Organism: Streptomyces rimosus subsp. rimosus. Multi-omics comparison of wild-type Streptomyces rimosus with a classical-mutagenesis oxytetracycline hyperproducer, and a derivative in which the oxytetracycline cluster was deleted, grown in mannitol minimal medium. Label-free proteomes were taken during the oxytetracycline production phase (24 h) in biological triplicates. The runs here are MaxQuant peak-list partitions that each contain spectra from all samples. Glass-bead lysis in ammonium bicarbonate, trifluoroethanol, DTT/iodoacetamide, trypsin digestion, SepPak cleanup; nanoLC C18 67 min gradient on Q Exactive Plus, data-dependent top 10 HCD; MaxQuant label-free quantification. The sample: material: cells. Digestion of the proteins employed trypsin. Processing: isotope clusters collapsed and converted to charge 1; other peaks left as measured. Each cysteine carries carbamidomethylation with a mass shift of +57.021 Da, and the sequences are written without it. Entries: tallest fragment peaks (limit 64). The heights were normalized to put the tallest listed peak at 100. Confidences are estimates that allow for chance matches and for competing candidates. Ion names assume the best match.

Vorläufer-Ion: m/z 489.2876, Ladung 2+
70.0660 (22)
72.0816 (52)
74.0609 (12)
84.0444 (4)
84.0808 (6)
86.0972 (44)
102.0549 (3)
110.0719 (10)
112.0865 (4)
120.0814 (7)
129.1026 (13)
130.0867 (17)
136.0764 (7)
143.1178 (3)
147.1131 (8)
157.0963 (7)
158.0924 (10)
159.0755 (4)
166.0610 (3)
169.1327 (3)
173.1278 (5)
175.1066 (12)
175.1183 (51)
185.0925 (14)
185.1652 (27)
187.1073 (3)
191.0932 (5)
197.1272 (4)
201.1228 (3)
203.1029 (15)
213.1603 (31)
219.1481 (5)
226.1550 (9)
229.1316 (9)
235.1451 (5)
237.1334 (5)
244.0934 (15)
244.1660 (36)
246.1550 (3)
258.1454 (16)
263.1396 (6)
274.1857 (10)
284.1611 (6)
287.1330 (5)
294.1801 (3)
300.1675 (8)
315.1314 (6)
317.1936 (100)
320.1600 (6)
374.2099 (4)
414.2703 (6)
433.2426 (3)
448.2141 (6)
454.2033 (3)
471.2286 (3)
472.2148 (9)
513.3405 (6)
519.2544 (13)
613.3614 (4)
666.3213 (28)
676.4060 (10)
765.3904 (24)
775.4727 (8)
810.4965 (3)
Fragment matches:
y1+ +K	147.1131
y2+ +P	244.1660
y4+ +GL	414.2703
y5+ +V	513.3405
y6+ +Y	676.4060
y7+ +V	775.4727
b2+ +TT	203.1029
y1-H2O+	129.1026
y1-NH3+	130.0867
y2-H2O+	226.1550
b2-H2O+	185.0925
b3-H2O+	284.1611
a1+	74.0609
a2+	175.1066
int(YVG)	320.1600
int(YVGL)	433.2426
imm(P)	70.0660
imm(V)	72.0816
imm(K-NH3)	84.0808
imm(L/I)	86.0972
imm(Y)	136.0764
ID: TTVYVGLPK
Certainty: 99%
Mods: none | Share of listed intensity explained: 40% | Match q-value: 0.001 | Protein's organism: Streptomyces rimosus | Neutral mass: 976.561 Da | Order not fixed by the main ion series: G6-L7